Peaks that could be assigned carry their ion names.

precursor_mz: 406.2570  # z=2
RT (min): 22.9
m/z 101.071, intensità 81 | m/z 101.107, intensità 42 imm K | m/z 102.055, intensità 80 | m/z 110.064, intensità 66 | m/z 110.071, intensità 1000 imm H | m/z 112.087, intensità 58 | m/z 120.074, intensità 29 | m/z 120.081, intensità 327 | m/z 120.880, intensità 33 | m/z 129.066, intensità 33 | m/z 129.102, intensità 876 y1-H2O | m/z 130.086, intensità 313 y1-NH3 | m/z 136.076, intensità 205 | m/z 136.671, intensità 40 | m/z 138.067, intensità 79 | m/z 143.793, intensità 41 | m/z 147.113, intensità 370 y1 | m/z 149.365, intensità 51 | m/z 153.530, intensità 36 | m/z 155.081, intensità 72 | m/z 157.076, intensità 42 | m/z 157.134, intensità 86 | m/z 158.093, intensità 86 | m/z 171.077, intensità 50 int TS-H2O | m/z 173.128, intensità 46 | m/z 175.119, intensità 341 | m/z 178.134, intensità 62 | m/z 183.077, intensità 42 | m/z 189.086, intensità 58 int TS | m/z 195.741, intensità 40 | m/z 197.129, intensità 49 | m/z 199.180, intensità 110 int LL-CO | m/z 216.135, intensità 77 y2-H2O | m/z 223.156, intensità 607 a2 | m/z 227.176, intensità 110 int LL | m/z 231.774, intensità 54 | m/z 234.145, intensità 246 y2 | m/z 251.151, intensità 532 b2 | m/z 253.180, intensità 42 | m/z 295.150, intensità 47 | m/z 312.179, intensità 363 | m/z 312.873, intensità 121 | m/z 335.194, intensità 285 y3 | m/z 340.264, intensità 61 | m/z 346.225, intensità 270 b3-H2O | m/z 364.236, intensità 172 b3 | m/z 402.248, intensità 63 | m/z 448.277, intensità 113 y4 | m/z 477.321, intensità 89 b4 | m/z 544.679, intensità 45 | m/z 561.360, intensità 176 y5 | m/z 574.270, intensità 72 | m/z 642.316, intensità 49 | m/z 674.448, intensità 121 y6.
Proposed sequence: HLLLTSK (0.85); alternatively HLIISTK (0.15)
Theoretical neutral mass: 810.4963 Da
Intensity explained: 66%
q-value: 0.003
Measured neutral mass: 810.499 Da

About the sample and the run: Sample details: organism: Pseudodiploria clivosa; material: coral nubbin (tissue with skeleton). Proteins were proteolysed with trypsin. Acquisition was done on Orbitrap Fusion Lumos.